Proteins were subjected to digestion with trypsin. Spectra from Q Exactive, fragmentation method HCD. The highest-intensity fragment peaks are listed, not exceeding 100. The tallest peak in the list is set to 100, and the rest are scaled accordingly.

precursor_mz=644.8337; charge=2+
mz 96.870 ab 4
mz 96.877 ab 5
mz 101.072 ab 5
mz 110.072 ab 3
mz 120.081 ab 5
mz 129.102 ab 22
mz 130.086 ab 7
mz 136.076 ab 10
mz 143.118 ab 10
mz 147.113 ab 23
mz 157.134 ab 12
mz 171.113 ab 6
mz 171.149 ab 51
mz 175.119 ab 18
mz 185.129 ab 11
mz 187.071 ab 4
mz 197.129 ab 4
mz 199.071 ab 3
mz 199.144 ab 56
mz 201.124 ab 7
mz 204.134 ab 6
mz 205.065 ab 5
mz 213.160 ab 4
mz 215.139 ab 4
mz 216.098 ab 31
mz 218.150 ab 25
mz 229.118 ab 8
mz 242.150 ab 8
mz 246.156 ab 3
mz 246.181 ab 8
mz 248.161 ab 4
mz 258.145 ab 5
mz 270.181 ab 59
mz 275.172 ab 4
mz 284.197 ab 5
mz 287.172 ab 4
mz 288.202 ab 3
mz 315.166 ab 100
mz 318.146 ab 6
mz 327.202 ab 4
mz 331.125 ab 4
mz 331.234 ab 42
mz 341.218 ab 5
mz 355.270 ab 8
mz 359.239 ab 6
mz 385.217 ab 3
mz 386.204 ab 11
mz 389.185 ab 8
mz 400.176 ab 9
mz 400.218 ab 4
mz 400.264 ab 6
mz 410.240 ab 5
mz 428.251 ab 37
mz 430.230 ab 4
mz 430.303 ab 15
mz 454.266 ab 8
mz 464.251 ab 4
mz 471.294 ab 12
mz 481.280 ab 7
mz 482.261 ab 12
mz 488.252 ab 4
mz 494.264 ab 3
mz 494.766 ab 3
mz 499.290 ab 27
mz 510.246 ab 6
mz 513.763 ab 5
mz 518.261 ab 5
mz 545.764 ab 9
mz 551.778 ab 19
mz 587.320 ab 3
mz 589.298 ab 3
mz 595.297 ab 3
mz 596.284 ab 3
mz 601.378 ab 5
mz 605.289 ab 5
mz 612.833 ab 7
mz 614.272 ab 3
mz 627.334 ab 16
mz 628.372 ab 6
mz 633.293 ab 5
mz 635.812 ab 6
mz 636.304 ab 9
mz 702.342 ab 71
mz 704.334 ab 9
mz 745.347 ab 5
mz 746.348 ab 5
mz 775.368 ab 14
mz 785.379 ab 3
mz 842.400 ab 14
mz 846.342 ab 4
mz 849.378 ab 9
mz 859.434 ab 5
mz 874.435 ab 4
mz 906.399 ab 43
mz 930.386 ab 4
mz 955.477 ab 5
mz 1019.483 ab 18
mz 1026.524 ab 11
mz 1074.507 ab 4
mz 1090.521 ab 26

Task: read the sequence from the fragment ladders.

The precursor at m/z 644.8337 with charge 2+ has a neutral mass of 1287.653 Da.

y ladder (C-terminus first), start = water + proton (19.018):
y1 147.113: +128.095 = K
y2 275.172: +128.059 = Q
y4 518.261: +243.089 = possibly D + Q, or E + N, or G + W (order not shown)
y5 605.289: +87.028 = S
y6 702.342: +97.053 = P
y7 849.378: +147.036 = M(+15.99)
y8 906.399: +57.021 = G
y9 1019.483: +113.084 = L/I
y10 1090.521: +71.038 = A
From the last y ion to the intact peptide (MH+): 198.14 = maybe V + V

Beginning at a proton (1.007), read the b ions from the N-terminus:
b2 199.144: +198.137 = maybe V + V
b3 270.181: +71.037 = A
b? 587.320: +317.139 = possibly M + W (order not shown)

Together the steps give (198.137 Da)ALGM(+15.99)PS(243.089 Da)QK, with each open stretch written as its mass. Mass does not tell L from I, so L stands for either.

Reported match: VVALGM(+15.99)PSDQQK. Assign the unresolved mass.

198.137: VV, 198.137 by calculation
243.089: DQ, 243.086 by calculation
Whole peptide: calculated 1287.649 Da, measured 1287.653.

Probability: 99%
Assignments:
101.072 immonium Q
129.102 y1-H2O
130.086 y1-NH3
147.113 y1
171.149 a2
199.144 b2
242.150 internal ALG
258.145 y2-NH3
270.181 b3
275.172 y2
284.197 internal VAL
318.146 internal LGM(+15.99)
331.125 internal SDQ
341.218 internal VALG
385.217 y3-H2O
386.204 y3-NH3
389.185 internal ALGM(+15.99)
510.246 y9++
513.763 y10-CH4SO++
518.261 y4
545.764 y10++
587.320 b6
595.297 y11++
605.289 y5
612.833 p-CH4SO++
702.342 y6
785.379 y7-CH4SO
842.400 y8-CH4SO
849.378 y7
906.399 y8
1019.483 y9
1026.524 y10-CH4SO
1090.521 y10